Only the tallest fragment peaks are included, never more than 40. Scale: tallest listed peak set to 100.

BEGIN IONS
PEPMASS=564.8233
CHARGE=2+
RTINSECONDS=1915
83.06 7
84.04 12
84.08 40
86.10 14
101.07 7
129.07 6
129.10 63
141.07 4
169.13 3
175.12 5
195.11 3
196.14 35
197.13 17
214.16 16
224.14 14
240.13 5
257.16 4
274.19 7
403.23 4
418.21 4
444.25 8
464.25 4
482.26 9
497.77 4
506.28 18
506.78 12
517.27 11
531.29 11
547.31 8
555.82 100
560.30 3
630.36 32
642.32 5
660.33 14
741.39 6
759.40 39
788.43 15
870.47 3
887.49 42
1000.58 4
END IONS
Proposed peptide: QLKELNERV [99%]
Elemental formula: C48H85N15O16 | Calculated monoisotopic mass: 1127.6299 Da | Backbone bonds with an ion: 8 of 8 | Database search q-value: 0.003 | Protein match: Centromere protein F (CENPF, P49454) | Location: 2446-2454 | Organism: Homo sapiens
Ions assigned: 84.04 imm(E-H2O) | 84.08 imm(K-NH3) | 86.10 imm(L/I) | 101.07 a1 | 214.16 a2 | 224.14 b2-H2O | 257.16 y2-NH3 | 274.19 y2 | 403.23 y3 | 444.25 y7 2+ | 482.26 b4-NH3 | 497.77 b8-NH3 2+ | 506.28 b8 2+ | 517.27 y4 | 555.82 precursor-H2O 2+ | 630.36 y5 | 741.39 y6-H2O | 759.40 y6 | 870.47 y7-NH3 | 887.49 y7 | 1000.58 y8

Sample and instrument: The sample was prepared from Homo sapiens. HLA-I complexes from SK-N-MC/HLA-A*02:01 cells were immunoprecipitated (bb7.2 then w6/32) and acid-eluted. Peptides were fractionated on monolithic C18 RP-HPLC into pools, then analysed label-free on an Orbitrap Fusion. Sample conditions: run type: fraction series; strain: SK-N-MC expressing HLA-A*02:01; material: cells; health: Ewing sarcoma; treatment: interferon gamma; dose: 100 IU/mL; time: 24 h; extract: HLA class I peptides (bb7.2 immunoprecipitation); fraction: 4. The peptides were measured without protease digestion. MS instrument: Orbitrap Fusion | fragmentation: HCD.